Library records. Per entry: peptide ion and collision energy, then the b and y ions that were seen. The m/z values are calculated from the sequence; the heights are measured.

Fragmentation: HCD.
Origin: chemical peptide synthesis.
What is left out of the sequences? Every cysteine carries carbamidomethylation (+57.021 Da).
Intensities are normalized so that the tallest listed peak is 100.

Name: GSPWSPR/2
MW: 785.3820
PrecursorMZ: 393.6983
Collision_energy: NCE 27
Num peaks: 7
145.061 6 b2
175.119 5 y1
272.172 3 y2
321.672 100 y5²⁺
359.204 30 y3
545.283 41 y4
642.336 24 y5

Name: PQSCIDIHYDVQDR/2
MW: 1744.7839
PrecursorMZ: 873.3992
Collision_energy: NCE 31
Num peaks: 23
175.119 31 y1
226.119 53 b2
313.151 25 b3
418.204 12 y3
466.715 6 y7²⁺
473.181 25 b4
517.273 53 y4
586.265 16 b5
632.300 31 y5
701.292 38 b6
760.844 34 y12²⁺
795.363 56 y6
814.376 16 b7
824.873 9 y13²⁺
932.422 100 y7
951.435 16 b8
1045.506 62 y8
1114.499 6 b9
1160.533 62 y9
1229.526 6 b10
1273.617 19 y10
1433.648 16 y11
1520.680 31 y12

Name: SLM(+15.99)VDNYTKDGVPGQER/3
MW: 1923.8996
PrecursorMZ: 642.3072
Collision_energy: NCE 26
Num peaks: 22
175.119 8 y1
201.123 12 b2
293.651 50 y5²⁺
348.159 9 b3
489.242 6 y4
493.257 3 y9²⁺
543.781 1 y10²⁺
586.294 100 y5
592.269 3 b10²⁺
620.779 13 b11²⁺
670.314 5 b12²⁺
682.334 6 y12²⁺
739.847 20 y13²⁺
742.384 5 y7
789.381 39 y14²⁺
839.360 1 b7
857.411 7 y8
862.899 63 y15²⁺
940.408 1 b8
1068.503 2 b9
1240.551 13 b11
1339.620 9 b12

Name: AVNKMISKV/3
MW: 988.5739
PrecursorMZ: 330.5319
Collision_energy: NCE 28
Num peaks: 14
118.086 42 y1
171.113 54 b2
246.181 69 y2
285.156 9 b3
333.213 100 y3
353.220 15 y6²⁺
410.241 62 y7²⁺
413.251 10 b4
446.297 62 y4
459.776 20 y8²⁺
544.291 21 b5
577.338 80 y5
705.433 32 y6
819.476 21 y7

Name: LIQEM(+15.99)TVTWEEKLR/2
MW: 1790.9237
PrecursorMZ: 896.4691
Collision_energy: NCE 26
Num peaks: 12
227.175 11 b2
355.234 22 b3
674.383 11 y5
719.356 11 y11²⁺
783.385 100 y12²⁺
839.927 22 y13²⁺
860.462 22 y6
961.510 56 y7
1060.579 22 y8
1161.626 33 y9
1308.662 11 y10
1437.704 22 y11

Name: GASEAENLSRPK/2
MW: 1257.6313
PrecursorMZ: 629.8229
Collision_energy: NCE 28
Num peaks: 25
129.066 10 b2
147.113 2 y1
216.098 18 b3
244.166 68 y2
345.140 14 b4
400.267 19 y3
416.178 13 b5
422.238 3 y7²⁺
457.756 20 y8²⁺
487.299 54 y4
508.244 4 b10²⁺
522.278 25 y9²⁺
545.220 10 b6
565.794 100 y10²⁺
600.383 27 y5
659.263 4 b7
714.426 54 y6
772.347 9 b8
843.468 55 y7
859.379 2 b9
914.505 53 y8
1015.480 46 b10
1043.548 10 y9
1112.533 1 b11
1130.580 11 y10

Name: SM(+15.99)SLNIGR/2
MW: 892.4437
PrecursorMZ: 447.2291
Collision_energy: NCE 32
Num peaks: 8
175.119 10 y1
232.140 10 y2
235.075 20 b2
322.107 5 b3
345.224 9 y3
459.267 23 y4
572.352 19 y5
659.383 100 y6

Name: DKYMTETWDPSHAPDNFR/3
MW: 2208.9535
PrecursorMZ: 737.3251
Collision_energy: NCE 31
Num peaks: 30
175.119 10 y1
244.129 30 b2
322.187 3 y2
407.193 32 b3
428.707 26 y7²⁺
436.230 31 y3
472.223 9 y8²⁺
520.749 46 y9²⁺
538.233 9 b4
551.257 4 y4
578.263 9 y10²⁺
639.281 5 b5
648.310 100 y5
671.302 6 y11²⁺
719.347 62 y6
721.826 20 y12²⁺
768.323 6 b6
786.347 9 y13²⁺
836.871 22 y14²⁺
856.406 18 y7
869.371 2 b7
902.391 21 y15²⁺
943.438 10 y8
983.923 24 y16²⁺
1040.491 71 y9
1155.518 12 y10
1170.477 12 b9
1341.597 4 y11
1442.645 3 y12
1571.687 3 y13